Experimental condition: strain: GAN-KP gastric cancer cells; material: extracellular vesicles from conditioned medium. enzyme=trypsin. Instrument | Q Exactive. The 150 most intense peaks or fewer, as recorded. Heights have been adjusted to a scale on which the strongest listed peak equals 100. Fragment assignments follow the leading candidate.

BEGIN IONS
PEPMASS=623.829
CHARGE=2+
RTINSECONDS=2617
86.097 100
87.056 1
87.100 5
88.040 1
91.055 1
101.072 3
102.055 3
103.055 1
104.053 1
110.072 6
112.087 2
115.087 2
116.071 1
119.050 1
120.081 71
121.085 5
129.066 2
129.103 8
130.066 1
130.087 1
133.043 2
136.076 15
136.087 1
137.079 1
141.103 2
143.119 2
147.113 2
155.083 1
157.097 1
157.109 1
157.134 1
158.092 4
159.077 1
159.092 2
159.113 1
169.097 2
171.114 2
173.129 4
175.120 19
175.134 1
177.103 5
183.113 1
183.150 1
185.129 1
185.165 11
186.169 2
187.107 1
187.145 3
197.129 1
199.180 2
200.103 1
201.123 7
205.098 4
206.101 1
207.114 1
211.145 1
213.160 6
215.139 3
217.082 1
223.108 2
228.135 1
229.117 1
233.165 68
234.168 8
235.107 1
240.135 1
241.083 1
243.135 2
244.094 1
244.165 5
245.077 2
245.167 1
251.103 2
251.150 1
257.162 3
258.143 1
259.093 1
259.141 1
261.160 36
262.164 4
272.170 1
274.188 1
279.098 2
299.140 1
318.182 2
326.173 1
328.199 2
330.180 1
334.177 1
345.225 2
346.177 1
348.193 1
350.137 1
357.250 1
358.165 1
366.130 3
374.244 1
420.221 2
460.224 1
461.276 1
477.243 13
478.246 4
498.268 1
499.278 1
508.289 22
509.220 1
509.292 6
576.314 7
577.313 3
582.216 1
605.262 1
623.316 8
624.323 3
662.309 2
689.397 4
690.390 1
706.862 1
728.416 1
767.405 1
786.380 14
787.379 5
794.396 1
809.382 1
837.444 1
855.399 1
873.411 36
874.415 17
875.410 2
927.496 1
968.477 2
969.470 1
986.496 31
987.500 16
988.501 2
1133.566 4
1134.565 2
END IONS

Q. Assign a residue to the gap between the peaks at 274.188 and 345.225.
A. They sit 71.037 apart, and that matches alanine (A) (residue mass 71.037).

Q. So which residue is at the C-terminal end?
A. R (arginine).

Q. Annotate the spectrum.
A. 175.120: y1, 274.188: y2, 345.225: y3, 508.289: y4, 786.380: y6, 873.411: y7, 986.496: y8, 1133.566: y9, 261.160: b2, 374.244: b3, 461.276: b4, 157.109: y1-18, 158.092: y1-17, 257.162: y2-17, 328.199: y3-17, 855.399: y7-18, 968.477: y8-18, 233.165: a2, 143.119: internal AV-28, 171.114: internal AV, 173.129: internal LS-28, 183.113: internal LS-18, 201.123: internal LS, 207.114: internal YA-28, 223.108: internal SY-28, 235.107: internal YA, 251.103: internal SY, 279.098: internal YD, 330.180: internal FLS-18, 334.177: internal YAV, 348.193: internal FLS, 350.137: internal DYA, 366.130: internal SYD, 86.097: imm L/I, 88.040: imm D, 112.087: imm R-17, 120.081: imm F, 136.076: imm Y, 87.100: imm L/I 13C, 121.085: imm F 13C, 137.079: imm Y 13C, 234.168: a2 13C, 262.164: b2 13C, 509.292: y4 13C, 787.379: y6 13C, 874.415: y7 13C, 875.410: y7 13C2, 987.500: y8 13C, 988.501: y8 13C2, 1134.565: y9 13C

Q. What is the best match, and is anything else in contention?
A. LFLSYDYAVR
P(correct): 99%
Not ruled out: nothing close

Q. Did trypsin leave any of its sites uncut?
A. Missed sites: 0.

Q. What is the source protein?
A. Prenylcysteine oxidase 1 (Pcyox1, Q9CQF9), residues 421 to 430.